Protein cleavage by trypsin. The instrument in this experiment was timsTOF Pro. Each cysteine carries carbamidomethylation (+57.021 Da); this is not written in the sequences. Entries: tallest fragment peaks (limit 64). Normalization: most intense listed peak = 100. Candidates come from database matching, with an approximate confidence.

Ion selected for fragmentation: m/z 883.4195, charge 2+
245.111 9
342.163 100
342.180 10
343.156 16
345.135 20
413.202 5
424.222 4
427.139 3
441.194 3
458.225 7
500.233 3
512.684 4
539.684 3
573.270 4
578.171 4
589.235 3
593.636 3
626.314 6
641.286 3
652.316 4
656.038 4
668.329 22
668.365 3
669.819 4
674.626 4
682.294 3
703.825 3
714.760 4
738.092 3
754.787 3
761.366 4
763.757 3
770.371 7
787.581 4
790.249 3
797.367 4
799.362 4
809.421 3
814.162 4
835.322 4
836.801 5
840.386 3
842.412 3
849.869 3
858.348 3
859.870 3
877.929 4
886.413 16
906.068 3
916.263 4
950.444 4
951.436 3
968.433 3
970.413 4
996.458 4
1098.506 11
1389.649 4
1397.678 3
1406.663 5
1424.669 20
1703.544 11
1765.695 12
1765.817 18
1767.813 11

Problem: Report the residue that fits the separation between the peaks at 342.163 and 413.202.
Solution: Subtraction gives 71.039, which matches the residue mass of alanine (A) (71.037).

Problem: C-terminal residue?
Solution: Residue: glutamate (E).

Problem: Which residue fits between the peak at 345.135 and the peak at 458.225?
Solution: That is a gap of 113.090, so it matches leucine or isoleucine (L/I) (residue mass 113.084).

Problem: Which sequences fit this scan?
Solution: SQELPAGSAQEPASAPPE
ID confidence: confident
Not ruled out: n/a

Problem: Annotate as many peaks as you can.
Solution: y2 (245.111), y3 (342.163), b3 (345.135), y4 (413.202), int. PASAP (424.222), b4-NH3 (441.194), b4 (458.225), y5 (500.233), b6 (626.314), y7 (668.329), b8 (770.371), y8 (797.367), b10-H2O (951.436), y10 (996.458), b11 (1098.506), b15-H2O (1406.663), b15 (1424.669), precursor (1765.817)